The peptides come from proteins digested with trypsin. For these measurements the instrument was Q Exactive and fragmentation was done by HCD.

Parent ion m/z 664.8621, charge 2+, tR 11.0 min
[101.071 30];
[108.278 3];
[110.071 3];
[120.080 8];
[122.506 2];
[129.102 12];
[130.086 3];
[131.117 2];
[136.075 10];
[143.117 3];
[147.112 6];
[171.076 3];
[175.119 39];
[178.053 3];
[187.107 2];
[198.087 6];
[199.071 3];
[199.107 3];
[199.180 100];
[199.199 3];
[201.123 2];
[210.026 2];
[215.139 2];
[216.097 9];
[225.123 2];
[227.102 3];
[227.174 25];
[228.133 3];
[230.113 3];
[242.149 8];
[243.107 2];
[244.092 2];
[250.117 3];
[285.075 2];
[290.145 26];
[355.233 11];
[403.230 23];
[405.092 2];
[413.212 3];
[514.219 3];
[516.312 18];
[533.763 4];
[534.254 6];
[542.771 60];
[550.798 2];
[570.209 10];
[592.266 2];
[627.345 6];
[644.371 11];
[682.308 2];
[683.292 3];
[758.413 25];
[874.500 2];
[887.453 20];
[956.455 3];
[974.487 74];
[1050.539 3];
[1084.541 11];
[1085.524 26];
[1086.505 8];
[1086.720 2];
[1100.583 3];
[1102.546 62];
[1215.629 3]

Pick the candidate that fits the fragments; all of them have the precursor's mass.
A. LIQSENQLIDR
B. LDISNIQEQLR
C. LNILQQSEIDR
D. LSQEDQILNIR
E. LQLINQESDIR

Candidate A.

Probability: 99%
Fragment annotation: 175.12 is y1; 290.15 is y2; 403.23 is y3; 516.31 is y4; 644.37 is y5; 758.41 is y6; 887.45 is y7; 974.49 is y8; 1102.55 is y9; 1215.63 is y10; 227.17 is b2; 355.23 is b3; 627.35 is y5-NH3; 1084.54 is y9-H2O; 1085.52 is y9-NH3; 542.77 is y9-H2O++; 199.18 is a2; 198.09 is internal QS-H2O; 216.10 is internal QS; 242.15 is internal IQ; 243.11 is internal NQ; 244.09 is internal EN; 101.07 is immonium Q